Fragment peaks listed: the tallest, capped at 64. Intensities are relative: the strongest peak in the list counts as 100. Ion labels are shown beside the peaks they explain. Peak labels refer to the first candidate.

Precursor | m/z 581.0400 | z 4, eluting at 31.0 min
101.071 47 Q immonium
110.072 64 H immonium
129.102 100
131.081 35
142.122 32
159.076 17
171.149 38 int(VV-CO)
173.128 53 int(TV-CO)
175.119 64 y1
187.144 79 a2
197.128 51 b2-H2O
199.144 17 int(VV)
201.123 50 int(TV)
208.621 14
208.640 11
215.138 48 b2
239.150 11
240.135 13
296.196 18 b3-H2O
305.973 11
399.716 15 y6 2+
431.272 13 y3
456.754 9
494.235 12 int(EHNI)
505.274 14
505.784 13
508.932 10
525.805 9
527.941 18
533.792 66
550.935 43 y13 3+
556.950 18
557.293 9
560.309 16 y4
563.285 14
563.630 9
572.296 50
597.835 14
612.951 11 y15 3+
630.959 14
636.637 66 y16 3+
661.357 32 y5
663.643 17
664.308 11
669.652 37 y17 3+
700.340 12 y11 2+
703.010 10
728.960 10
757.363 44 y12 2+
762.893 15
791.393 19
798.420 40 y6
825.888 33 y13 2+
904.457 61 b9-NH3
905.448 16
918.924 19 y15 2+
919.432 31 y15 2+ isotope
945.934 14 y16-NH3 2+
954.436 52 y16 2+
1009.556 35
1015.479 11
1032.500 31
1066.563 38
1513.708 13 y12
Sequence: ITVVAGEHNIEETEHTEQKR selected as M+1
Posterior probability: 80%
Measured neutral mass: 2320.131 Da (M+1 peak)

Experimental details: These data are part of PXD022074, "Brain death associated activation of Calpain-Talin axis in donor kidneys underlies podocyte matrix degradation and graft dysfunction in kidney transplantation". The origin of the sample is Homo sapiens. The sample: run type: fraction series; material: kidney cortex biopsy, pooled; fraction: gel slice 12. Digestion was done with trypsin. MS instrument: Q Exactive HF.